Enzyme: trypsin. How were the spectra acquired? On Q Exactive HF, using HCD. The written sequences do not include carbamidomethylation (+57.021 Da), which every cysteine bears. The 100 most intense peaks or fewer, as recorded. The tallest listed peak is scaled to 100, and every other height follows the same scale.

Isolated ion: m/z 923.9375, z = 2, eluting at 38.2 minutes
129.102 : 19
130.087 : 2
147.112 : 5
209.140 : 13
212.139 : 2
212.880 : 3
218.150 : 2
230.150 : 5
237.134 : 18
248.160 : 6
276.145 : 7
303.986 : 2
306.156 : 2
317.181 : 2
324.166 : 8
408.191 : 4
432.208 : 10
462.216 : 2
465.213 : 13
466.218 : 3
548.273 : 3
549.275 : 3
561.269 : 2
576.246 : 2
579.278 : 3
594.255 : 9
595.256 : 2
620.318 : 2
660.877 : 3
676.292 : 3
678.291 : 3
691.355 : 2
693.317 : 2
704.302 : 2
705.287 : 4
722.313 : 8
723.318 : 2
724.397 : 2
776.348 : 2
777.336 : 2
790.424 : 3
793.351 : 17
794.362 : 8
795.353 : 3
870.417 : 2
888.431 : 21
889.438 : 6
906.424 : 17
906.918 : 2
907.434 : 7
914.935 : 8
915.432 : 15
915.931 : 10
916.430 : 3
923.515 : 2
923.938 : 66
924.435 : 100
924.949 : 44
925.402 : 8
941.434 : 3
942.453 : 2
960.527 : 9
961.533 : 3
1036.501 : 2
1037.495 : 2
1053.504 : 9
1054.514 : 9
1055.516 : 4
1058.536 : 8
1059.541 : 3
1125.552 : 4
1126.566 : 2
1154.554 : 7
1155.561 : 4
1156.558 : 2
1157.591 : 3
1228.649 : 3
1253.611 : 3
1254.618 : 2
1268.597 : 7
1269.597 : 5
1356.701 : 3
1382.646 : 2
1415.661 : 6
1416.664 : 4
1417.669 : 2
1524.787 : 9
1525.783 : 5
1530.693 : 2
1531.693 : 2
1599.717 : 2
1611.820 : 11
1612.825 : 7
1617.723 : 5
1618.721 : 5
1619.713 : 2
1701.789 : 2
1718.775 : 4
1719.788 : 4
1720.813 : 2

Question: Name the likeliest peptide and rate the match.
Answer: KTSDFNTFLAQEGCTK 0.99

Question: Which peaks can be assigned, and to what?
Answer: y1-H2O 129.102; y1-NH3 130.087; y1 147.112; b2-H2O 212.139; b2 230.150; y2 248.160; b3 317.181; y3 408.191; b4 432.208; b8-H2O^2+ 462.216; y4 465.213; y4 iso1 466.218; b5-H2O 561.269; y5-H2O 576.246; b5 579.278; y5 594.255; y5 iso1 595.256; b6-NH3 676.292; b6 693.317; y6-H2O 704.302; y6-NH3 705.287; y6 722.313; y6 iso1 723.318; b7-H2O 776.348; b7-NH3 777.336; y7 793.351; y8-H2O 888.431; y8-H2O iso1 889.438; y8 906.424; y8 iso1 907.434; p-H2O^2+ 914.935; p-NH3^2+ 915.432; p-NH3^2+ iso1 915.931; p-NH3^2+ iso2 916.430; p^2+ 923.938; p^2+ iso1 924.435; b8 941.434; b9-H2O 1036.501; y9 1053.504; b9 1054.514; b9 iso1 1055.516; b10 1125.552; y10 1154.554; y10 iso1 1155.561; y10 iso2 1156.558; b11 1253.611; b11 iso1 1254.618; y11 1268.597; y11 iso1 1269.597; b12 1382.646; y12 1415.661; y12 iso1 1416.664; y12 iso2 1417.669; y13 1530.693; y13 iso1 1531.693; b14 1599.717; y14 1617.723; y14 iso1 1618.721; y14 iso2 1619.713; y15 1718.775; y15 iso1 1719.788
Probable co-eluting peptide: HVSPAGAAVGIPLSEDEAK (2+), giving y2 218.150; b2 237.134; b3 324.166; b6 549.275; b7 620.318; y6 678.291; b8 691.355; b9 790.424; b11 960.527; y10 1058.536; y12 1228.649; y14 1356.701; y16 1524.787; y17 1611.820